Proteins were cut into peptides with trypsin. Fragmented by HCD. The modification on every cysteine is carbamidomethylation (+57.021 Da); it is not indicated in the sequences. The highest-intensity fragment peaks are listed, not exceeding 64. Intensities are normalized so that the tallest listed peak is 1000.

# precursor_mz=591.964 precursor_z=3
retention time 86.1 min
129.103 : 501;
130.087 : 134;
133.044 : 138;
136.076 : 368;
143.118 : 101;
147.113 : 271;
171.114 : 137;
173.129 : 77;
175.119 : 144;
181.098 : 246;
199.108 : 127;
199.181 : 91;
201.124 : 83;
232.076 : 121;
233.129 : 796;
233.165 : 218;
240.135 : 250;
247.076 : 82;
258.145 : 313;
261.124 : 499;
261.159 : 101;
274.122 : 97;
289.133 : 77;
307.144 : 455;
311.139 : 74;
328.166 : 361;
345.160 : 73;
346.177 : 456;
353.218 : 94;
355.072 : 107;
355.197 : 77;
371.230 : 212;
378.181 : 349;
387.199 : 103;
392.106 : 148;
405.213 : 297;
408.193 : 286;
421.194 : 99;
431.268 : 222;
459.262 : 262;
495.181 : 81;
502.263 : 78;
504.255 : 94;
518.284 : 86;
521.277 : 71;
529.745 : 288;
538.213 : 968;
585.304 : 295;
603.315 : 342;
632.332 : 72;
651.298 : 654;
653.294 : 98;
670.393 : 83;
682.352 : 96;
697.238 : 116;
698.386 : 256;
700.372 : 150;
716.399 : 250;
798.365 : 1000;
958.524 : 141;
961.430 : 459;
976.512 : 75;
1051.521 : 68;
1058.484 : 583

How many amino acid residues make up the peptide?
The peptide has 14 residues.

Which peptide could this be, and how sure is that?
EKPTFIPYFICACK
P(correct): 99%
Other possibilities: none in contention

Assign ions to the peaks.
mz,ion
129.103,y1-H2O
130.087,y1-NH3
133.044,immonium C(cam)
136.076,immonium Y
147.113,y1
171.114,PT-CO internal
181.098,PT-H2O internal
199.108,PT internal
232.076,CA internal
233.129,PY-CO internal
233.165,FI-CO internal
240.135,b2-H2O
258.145,b2
261.124,PY internal
261.159,FI internal
274.122,IC internal
289.133,y2-H2O
307.144,y2
311.139,YF internal
328.166,PTF-H2O internal
345.160,ICA internal
346.177,PTF internal
355.197,b3
378.181,y3
392.106,CAC internal
408.193,PYF internal
421.194,FIC internal
459.262,PTFI internal
521.277,FIPY internal
529.745,y8++
538.213,y4
585.304,b5-H2O
603.315,b5
651.298,y5
698.386,b6-H2O
716.399,b6
798.365,y6
961.430,y7
976.512,b8
1058.484,y8

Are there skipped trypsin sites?
Zero missed sites.